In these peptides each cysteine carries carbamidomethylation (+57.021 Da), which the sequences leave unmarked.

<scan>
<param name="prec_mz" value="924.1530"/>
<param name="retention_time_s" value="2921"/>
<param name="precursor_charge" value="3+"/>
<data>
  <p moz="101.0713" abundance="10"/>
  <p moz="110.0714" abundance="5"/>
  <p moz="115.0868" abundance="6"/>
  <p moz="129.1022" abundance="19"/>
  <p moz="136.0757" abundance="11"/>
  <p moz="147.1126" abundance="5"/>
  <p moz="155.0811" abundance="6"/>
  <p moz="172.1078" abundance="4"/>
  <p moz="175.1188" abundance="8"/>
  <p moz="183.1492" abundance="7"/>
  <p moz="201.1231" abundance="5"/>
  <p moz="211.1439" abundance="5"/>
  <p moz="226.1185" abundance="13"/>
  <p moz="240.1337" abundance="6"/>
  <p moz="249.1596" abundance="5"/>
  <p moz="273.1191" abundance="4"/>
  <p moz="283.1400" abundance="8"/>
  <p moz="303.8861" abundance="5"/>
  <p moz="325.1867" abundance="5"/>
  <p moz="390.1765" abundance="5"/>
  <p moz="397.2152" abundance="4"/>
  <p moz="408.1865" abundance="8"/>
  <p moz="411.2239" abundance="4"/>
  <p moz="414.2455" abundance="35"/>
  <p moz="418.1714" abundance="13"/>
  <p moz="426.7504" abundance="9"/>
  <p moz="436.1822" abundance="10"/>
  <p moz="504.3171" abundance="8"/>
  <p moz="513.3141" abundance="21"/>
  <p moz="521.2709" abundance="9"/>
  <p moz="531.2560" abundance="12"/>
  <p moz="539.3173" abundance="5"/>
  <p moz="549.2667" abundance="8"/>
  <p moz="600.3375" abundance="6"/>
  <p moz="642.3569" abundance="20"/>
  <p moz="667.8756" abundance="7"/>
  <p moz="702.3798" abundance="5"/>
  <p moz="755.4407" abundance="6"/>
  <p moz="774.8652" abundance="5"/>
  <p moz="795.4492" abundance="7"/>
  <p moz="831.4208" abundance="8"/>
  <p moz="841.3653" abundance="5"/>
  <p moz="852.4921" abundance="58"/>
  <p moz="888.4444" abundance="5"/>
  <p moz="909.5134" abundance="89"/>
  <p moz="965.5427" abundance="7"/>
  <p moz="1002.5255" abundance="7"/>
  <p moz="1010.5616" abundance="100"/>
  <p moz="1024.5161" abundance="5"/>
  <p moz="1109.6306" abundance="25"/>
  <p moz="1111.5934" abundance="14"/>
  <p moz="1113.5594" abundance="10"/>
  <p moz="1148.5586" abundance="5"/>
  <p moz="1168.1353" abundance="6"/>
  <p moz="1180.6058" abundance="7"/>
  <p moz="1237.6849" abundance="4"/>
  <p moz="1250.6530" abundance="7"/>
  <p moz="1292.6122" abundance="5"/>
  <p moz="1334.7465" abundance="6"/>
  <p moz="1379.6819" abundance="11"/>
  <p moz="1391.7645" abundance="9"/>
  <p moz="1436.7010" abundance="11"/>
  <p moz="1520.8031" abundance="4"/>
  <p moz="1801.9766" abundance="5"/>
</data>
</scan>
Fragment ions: 101.0713 [a2] | 136.0757 [immonium Y] | 155.0811 [internal GP] | 175.1188 [y1] | 183.1492 [internal PL-CO] | 201.1231 [internal VT] | 211.1439 [internal PL] | 226.1185 [internal PQ] | 240.1337 [internal PAA] | 273.1191 [b4] | 283.1400 [internal GPQ] | 325.1867 [internal PQV] | 397.2152 [y4-NH3] | 408.1865 [a5] | 411.2239 [internal PLAE] | 414.2455 [y4] | 418.1714 [b5-H2O] | 426.7504 [y8(2+)] | 436.1822 [b5] | 513.3141 [y5] | 521.2709 [a6] | 531.2560 [b6-H2O] | 549.2667 [b6] | 642.3569 [y6] | 667.8756 [y13(2+)] | 755.4407 [y7] | 841.3653 [b8] | 852.4921 [y8] | 909.5134 [y9] | 965.5427 [y19(2+)] | 1010.5616 [y10] | 1109.6306 [y11] | 1111.5934 [y21(2+)] | 1168.1353 [y22(2+)] | 1237.6849 [y12] | 1334.7465 [y13] | 1379.6819 [b13] | 1391.7645 [y14] | 1436.7010 [b14] | 1520.8031 [y15] | 1801.9766 [y18]
Candidate: GAGSYIYEKPLAEGPQVTGPIEVPAAR 0.99
Elemental formula: C125H196N32O39
Calculated mass: 2769.4337 Da
Mass error: +1.2 ppm
Observed mass: 2769.437 Da
Residues the ladder does not order: G1-S4, Y7-E8, P10-A12, P24-A26

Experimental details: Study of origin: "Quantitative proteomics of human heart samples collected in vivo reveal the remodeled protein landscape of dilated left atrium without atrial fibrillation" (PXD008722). Taxon: Homo sapiens. Conditions of this sample: material: right atrium biopsy; clinical group: mitral valve regurgitation; fraction: 7. Proteins were subjected to digestion with trypsin. Which instrument and fragmentation? Q Exactive and HCD.